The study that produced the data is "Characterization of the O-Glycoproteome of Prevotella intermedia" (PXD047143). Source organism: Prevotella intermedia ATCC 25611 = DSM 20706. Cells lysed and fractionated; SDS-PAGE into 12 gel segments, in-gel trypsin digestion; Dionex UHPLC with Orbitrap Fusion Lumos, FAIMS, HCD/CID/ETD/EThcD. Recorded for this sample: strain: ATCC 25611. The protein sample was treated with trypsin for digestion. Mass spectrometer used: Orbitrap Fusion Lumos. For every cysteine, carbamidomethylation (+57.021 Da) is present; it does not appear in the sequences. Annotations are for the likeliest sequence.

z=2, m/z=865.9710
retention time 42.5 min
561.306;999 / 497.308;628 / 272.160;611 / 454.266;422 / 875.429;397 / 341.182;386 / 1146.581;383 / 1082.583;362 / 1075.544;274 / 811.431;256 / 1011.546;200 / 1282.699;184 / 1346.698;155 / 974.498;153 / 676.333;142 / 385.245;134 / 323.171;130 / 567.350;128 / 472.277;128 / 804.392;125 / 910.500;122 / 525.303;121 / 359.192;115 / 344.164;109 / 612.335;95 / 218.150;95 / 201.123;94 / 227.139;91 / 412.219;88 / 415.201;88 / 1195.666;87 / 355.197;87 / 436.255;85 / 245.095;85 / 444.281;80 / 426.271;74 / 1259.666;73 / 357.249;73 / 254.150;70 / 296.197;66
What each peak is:
mz,ion
218.150,y2 +AK
561.306,y5 +PM(+15.99)V
676.333,y6 +D
804.392,y7 +Q
875.429,y8 +A
974.498,y9 +V
1075.544,y10 +T
1146.581,y11 +A
1259.666,y12 +I
1346.698,y13 +S
272.160,b3 +TGI
385.245,b4 +I
472.277,b5 +S
201.123,y2-NH3
497.308,y5-CH4SO
612.335,y6-CH4SO
811.431,y8-CH4SO
910.500,y9-CH4SO
1011.546,y10-CH4SO
1082.583,y11-CH4SO
1195.666,y12-CH4SO
1282.699,y13-CH4SO
254.150,b3-H2O
454.266,b5-H2O
567.350,b6-H2O
357.249,a4
444.281,a5
245.095,internal PM(+15.99)
344.164,internal PM(+15.99)V
415.201,internal PM(+15.99)VA
Hits:
* TGIISIATVAQDPM(+15.99)VAK, almost certain
Modifications: oxidation on M14
Elemental formula: C75H131N19O25S
Calculated mass: 1729.9284 Da
Mass error: -0.6 ppm
Cleavages seen: 11 of 16
Precursor neutral mass: 1729.927 Da